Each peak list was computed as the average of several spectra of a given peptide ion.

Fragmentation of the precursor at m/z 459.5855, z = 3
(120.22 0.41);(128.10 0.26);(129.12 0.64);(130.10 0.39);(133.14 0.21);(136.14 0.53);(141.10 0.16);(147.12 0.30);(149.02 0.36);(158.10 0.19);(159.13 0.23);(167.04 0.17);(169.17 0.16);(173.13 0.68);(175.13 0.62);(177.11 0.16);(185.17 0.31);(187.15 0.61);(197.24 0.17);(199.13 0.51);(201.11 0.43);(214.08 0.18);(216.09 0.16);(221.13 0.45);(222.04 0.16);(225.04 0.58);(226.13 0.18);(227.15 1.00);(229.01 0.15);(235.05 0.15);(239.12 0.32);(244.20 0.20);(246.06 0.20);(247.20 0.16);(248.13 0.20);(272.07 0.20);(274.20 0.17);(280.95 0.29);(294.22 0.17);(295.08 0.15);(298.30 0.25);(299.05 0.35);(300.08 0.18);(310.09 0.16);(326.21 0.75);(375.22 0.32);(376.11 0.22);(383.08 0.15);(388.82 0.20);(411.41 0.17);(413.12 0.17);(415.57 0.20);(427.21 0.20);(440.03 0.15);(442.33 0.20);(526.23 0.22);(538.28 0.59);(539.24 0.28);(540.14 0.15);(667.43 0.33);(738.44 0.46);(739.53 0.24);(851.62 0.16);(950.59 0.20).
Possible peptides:
1. VTPEVIAEYTVR | uncertain, 60%
2. VTPEVIAQ[Deamidated]YTVR | outside chance, 30%
Fragment matches for the first candidate: 136.14 is imm. Y; 158.10 is y1-17; 173.13 is a2; 175.13 is y1; 201.11 is b2; 274.20 is y2; 298.30 is b3; 375.22 is y3; 411.41 is b8-18(2+); 427.21 is b4; 526.23 is b5; 538.28 is y4; 539.24 is y4 13C; 667.43 is y5; 738.44 is y6; 739.53 is y6 13C; 950.59 is y8

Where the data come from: This sample is of Zea mays origin. Fragmentation by HCD. Fragments were measured at unit resolution, so match them within 0.5 m/z.